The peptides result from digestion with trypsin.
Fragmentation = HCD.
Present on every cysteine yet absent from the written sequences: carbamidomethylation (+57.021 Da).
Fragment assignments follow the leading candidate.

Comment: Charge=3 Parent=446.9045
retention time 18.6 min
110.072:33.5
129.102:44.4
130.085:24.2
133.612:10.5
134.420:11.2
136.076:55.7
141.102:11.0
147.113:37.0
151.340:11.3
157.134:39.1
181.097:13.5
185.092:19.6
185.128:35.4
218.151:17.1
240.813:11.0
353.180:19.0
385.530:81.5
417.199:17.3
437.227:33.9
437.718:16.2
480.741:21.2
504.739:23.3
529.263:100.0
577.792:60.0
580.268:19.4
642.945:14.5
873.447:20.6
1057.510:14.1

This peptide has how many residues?
The peptide is 13 residues long.

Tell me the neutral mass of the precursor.
1337.692 Da [(m/z − 1.00728) × 3].

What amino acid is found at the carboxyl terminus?
Lysine, written K.

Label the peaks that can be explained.
529.263 = y10++, 385.530 = y11+++, 577.792 = y11++, 129.102 = y1-H2O, 157.134 = a2, 147.113 = y1, 185.128 = b2, 437.227 = y8++, 130.085 = y1-NH3, 480.741 = y9++, 873.447 = y8, 185.092 = internal PS, 353.180 = y6++, 1057.510 = y10

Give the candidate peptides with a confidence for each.
LAPPSPAREGTDK (high, 99%)